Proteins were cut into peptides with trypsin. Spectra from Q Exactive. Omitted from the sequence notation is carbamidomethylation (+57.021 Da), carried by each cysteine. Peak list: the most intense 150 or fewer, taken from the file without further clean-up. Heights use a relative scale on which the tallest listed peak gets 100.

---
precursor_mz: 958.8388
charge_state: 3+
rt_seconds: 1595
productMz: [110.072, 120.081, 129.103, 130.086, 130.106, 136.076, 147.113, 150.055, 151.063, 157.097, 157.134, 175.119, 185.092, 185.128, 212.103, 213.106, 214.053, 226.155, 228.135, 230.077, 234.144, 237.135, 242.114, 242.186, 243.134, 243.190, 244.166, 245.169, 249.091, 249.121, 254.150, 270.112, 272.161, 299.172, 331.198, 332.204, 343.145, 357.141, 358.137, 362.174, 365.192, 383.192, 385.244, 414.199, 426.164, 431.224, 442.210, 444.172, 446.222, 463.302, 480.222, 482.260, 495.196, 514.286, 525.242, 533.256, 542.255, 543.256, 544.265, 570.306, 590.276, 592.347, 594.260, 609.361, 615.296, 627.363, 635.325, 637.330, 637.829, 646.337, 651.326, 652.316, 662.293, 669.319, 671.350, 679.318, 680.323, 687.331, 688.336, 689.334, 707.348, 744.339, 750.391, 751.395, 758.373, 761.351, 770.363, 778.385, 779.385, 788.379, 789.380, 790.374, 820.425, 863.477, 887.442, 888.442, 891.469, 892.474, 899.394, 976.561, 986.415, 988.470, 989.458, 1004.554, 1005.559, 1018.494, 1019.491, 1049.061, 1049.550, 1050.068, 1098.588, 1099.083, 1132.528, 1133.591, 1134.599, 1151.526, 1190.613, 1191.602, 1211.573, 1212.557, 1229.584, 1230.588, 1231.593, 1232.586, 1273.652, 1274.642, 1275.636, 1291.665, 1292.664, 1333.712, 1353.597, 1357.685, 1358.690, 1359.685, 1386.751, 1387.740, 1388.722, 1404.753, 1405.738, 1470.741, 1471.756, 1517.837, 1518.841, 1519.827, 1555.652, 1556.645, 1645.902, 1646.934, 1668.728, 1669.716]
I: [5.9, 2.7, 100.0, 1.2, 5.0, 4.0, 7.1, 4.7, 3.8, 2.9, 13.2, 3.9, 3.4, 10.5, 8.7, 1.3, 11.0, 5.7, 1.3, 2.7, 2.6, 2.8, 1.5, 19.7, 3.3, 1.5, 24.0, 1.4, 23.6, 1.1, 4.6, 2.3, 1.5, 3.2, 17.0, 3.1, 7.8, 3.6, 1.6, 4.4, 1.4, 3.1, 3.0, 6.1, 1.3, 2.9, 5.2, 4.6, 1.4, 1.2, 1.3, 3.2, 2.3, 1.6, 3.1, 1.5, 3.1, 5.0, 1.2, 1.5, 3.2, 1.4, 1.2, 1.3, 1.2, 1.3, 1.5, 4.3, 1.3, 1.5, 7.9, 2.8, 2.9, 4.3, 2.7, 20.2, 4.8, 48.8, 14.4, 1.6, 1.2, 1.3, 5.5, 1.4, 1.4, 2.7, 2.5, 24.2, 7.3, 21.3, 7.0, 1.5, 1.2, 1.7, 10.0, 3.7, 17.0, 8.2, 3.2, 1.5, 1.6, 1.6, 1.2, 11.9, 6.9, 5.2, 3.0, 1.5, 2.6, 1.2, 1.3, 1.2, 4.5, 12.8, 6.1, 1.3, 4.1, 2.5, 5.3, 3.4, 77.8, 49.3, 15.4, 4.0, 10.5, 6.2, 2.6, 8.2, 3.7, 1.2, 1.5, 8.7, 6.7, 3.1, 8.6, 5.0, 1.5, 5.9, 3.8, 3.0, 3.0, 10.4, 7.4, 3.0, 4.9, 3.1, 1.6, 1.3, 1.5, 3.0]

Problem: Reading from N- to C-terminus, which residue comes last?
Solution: Lysine, K.

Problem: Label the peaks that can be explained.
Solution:
- 147.113: y1 +K
- 244.166: y2 +P
- 331.198: y3 +S
- 446.222: y4 +D
- 533.256: y5 +S
- 590.276: y6 +G
- 687.331: y7 +P
- 788.379: y8 +T
- 887.442: y9 +V
- 1018.494: y10 +M
- 1132.528: y11 +N
- 1229.584: y12 +P
- 615.296: y12++
- 1357.685: y13 +K
- 1049.061: y20++
- 1098.588: y21++ +V
- 185.128: b2 +AL
- 299.172: b3 +N
- 414.199: b4 +D
- 542.255: b5 +Q
- 679.318: b6 +H
- 778.385: b7 +V
- 891.469: b8 +L
- 1004.554: b9 +L
- 1133.591: b10 +E
- 1190.613: b11 +G
- 1291.665: b12 +T
- 646.337: b12++
- 1404.753: b13 +L
- 1517.837: b14 +L
- 129.103: y1-H2O
- 130.086: y1-NH3
- 226.155: y2-H2O
- 157.097: y3-H2O++
- 669.319: y7-H2O
- 770.363: y8-H2O
- 1211.573: y12-H2O
- 1212.557: y12-NH3
- 662.293: b6-NH3
- 761.351: b7-NH3
- 1273.652: b12-H2O
- 637.330: b12-H2O++
- 1386.751: b13-H2O
- 863.477: b16-NH3++
- 157.134: a2
- 651.326: a6
- 750.391: a7
- 976.561: a9
- 185.092: int(SP)
- 212.103: int(PN)
- 228.135: int(LN)
- 230.077: int(ND)
- 237.135: int(HV)
- 242.114: int(PGS)
- 242.186: int(LK)
- 243.134: int(LE)
- 254.150: int(GTL-H2O)
- 272.161: int(GTL)
- 343.145: int(PNM)
- 357.141: int(PGSD)
- 358.137: int(NDQ)
- 365.192: int(QHV)
- 385.244: int(GTLL)
- 442.210: int(PNMV)
- 444.172: int(PGSDS)
- 463.302: int(HVLL)
- 480.222: int(DQHV)
- 495.196: int(NDQH)
- 543.256: int(PNMVT)
- 110.072: imm(H)
- 130.106: y1-H2O isotope
- 213.106: int(PN) isotope
- 243.190: int(LK) isotope
- 245.169: y2 isotope
- 332.204: y3 isotope
- 544.265: int(PNMVT) isotope
- 637.829: b12-H2O++ isotope
- 680.323: b6 isotope
- 688.336: y7 isotope
- 689.334: y7 2nd isotope
- 751.395: a7 isotope
- 779.385: b7 isotope
- 789.380: y8 isotope
- 888.442: y9 isotope
- 892.474: b8 isotope
- 1005.559: b9 isotope
- 1019.491: y10 isotope
- 1099.083: y21++ isotope
- 1134.599: b10 isotope
- 1230.588: y12 isotope
- 1231.593: y12 2nd isotope
- 1292.664: b12 isotope
- 1358.690: y13 isotope
- 1359.685: y13 2nd isotope
- 1518.841: b14 isotope

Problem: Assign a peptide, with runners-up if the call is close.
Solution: ALNDQHVLLEGTLLKPNMVTPGSDSPK [0.99]

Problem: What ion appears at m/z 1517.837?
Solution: The peak at m/z 1517.837 belongs to b14, i.e. the first 14 residues (ALNDQHVLLEGTLL), charge 1+.

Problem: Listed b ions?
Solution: b2, b3, b4, b5, b6, b7, b8, b9, b10, b11, b12, b13 and b14.